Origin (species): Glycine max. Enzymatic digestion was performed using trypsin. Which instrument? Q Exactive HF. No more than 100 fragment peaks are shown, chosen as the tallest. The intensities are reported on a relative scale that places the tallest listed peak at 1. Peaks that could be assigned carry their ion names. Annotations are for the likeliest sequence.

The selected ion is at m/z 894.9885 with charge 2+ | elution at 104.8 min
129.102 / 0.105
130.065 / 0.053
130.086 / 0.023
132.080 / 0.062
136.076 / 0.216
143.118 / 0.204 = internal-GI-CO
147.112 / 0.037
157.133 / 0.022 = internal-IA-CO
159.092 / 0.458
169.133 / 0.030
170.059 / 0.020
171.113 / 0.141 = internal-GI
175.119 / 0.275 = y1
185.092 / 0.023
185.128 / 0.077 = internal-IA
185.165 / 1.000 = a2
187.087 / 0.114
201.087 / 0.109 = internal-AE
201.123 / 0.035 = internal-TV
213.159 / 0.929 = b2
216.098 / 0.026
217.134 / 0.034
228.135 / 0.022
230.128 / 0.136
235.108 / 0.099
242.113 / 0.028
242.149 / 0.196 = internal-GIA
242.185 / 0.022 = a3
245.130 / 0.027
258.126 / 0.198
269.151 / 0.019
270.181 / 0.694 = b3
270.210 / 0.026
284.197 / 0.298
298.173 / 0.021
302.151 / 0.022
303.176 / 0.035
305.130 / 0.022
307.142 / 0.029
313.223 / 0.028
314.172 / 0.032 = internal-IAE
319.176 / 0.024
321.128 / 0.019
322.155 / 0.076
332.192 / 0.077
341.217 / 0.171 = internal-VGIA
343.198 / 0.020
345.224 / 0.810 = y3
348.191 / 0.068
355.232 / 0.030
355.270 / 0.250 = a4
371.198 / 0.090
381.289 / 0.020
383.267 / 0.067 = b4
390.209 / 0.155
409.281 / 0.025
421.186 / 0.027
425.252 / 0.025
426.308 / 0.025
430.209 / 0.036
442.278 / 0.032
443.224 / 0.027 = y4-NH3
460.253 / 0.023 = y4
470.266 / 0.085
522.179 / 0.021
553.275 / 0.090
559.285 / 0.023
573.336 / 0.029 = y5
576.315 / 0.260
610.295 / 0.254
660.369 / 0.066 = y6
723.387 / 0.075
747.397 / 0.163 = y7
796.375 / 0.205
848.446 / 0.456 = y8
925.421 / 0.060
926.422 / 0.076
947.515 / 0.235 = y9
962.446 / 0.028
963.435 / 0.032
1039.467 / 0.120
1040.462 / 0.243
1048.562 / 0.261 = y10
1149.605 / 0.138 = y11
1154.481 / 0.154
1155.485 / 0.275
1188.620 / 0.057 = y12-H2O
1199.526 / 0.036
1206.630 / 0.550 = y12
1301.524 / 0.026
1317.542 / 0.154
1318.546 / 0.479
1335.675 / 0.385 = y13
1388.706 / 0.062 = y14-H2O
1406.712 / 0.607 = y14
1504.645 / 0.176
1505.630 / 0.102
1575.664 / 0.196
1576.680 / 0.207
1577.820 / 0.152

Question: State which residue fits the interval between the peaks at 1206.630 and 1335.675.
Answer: Delta = 129.045; match: glutamate (E) (residue mass 129.043).

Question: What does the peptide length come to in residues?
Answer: 18 amino acid residues.

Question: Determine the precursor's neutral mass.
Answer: In daltons, 1787.962, from (m/z − 1.00728) × 2.

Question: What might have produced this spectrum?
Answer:
  LVGIAEGTTVTSSLDGLR	99%
Apparently also in the isolation window: VIAWYDNEWGYSQR (2+, m/z 893.91): b3 284.20, y2 303.18, y3 390.21, y4 553.28, y5 610.30, y6 796.38, y7 925.42, y9 1154.48, y10 1317.54